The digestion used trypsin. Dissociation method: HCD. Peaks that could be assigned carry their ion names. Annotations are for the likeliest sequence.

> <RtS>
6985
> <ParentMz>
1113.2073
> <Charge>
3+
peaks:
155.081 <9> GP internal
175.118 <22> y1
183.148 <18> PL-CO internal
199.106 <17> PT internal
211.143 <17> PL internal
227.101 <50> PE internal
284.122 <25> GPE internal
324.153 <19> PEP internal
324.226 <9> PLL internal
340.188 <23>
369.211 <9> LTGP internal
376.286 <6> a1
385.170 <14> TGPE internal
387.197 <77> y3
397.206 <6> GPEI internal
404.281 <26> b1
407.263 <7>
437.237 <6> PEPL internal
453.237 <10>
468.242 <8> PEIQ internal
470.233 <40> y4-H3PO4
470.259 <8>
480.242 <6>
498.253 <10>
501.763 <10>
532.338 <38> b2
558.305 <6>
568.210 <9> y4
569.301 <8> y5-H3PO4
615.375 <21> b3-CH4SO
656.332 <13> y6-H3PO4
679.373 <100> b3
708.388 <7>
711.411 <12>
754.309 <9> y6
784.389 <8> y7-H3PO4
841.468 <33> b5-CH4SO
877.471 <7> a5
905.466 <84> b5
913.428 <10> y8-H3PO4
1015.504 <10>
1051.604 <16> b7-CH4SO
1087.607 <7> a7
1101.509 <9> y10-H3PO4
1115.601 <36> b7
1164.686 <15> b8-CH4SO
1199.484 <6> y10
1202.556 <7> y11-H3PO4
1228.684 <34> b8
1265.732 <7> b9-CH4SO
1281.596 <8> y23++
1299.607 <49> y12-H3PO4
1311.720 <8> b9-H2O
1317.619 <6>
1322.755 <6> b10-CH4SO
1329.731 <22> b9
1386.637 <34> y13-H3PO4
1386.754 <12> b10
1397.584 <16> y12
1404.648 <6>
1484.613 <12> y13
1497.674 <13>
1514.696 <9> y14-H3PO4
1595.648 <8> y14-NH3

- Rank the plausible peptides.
  [+304.2071]-VQM[+15.9949]PEPLLTGPEIQSPTSTEQSVT[+79.9663]PDR
Match probability: 99%

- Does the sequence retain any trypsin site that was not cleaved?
  None were missed.